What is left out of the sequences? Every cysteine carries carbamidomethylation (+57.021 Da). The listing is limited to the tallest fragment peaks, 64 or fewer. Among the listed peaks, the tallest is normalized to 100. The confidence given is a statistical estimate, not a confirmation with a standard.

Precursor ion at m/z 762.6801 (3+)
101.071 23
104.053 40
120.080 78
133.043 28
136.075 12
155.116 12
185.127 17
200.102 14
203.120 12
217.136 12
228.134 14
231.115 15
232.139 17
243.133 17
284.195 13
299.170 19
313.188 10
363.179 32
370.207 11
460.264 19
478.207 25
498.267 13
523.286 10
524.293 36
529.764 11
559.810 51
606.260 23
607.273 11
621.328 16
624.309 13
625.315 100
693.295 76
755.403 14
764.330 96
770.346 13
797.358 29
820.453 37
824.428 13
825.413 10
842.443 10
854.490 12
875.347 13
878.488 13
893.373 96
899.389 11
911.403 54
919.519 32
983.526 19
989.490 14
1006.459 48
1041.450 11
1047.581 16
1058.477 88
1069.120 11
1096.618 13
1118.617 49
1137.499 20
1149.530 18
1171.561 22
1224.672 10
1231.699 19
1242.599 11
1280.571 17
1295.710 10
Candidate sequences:
1. LGQAQGSLSFCMLEASQDMGR | 0.99
Mods: only the fixed ones; Calculated monoisotopic mass: 2285.0239 Da; Mass error: -2.4 ppm; Intensity explained: 46%; Bonds covered: 13 of 20; Source protein: Endoglin (ENG, P17813); Species: Homo sapiens; Order not fixed by the main ion series: L1-Q3, G6-L8, S9-C11, G20-R21
Ions assigned: y2 +GR at 232.139, y3 +M at 363.179, y4 +D at 478.207, y5 +Q at 606.260, y6 +S at 693.295, y7 +A at 764.330, y8 +E at 893.373, y9 +L at 1006.459, y10 +M at 1137.499, b3 +LGQ at 299.170, b4 +A at 370.207, b5 +Q at 498.267, b8 +GSL at 755.403, b11 +SFC at 1149.530, b12 +M at 1280.571, b7-18 at 624.309, b9-18 at 824.428, b9-17 at 825.413, QA internal at 200.102, LE internal at 243.133, imm. Q at 101.071, imm. M at 104.053, imm. F at 120.080, imm. C(cam) at 133.043

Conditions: The analysed material came from Homo sapiens. Digestion protease: trypsin. The fragmentation method was HCD.